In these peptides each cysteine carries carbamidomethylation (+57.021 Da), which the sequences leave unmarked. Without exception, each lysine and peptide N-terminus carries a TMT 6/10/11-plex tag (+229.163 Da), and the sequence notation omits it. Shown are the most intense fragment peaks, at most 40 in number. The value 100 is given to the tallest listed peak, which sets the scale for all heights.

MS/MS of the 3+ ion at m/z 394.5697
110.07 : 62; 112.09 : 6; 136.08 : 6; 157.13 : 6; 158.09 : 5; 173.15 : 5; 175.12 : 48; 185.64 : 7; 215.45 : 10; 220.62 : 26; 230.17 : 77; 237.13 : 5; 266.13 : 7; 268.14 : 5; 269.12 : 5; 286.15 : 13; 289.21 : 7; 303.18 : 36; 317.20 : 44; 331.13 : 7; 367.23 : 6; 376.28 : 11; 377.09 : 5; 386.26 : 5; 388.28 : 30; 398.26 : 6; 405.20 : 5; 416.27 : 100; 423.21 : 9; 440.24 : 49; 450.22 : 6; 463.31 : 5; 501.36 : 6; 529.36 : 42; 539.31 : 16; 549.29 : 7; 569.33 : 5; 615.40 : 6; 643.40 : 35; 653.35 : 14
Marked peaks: 175.12 = y1 +R, 303.18 = y2 +Q, 440.24 = y3 +H, 220.62 = y3²⁺, 539.31 = y4 +V, 653.35 = y5 +N, 317.20 = b1 +S, 416.27 = b2 +V, 529.36 = b3 +L, 643.40 = b4 +N, 158.09 = y1-NH3, 286.15 = y2-NH3, 423.21 = y3-NH3, 398.26 = b2-H2O, 289.21 = a1, 388.28 = a2, 501.36 = a3, 615.40 = a4, 237.13 = int. VH, 266.13 = int. HQ, 110.07 = imm. H, 112.09 = imm. R-NH3, 230.17 = intact tag
Possible peptides:
- SVLNVHQR - 0.99
Mods: only the fixed ones; Monoisotopic mass: 1180.6879 Da; Explained intensity: 86%; Precursor neutral mass: 1180.687 Da; Stretches of unproven order: none

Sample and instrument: Sample from Homo sapiens. Recorded for this sample: strain: iPSC line with NKX2-1 GFP and SFTPC tdTomato reporters; material: iPSC-derived alveolar epithelial type 2 cells; genotype: doxycycline-inducible KRAS G12D in AAVS1; extract: whole proteome; tmt mix: doxycycline vs vehicle. Proteolytic enzyme: trypsin. Instrument used: Q Exactive HF-X. Peaks come from MaxQuant's processed lists, in which most multiply charged fragments are given as 1+.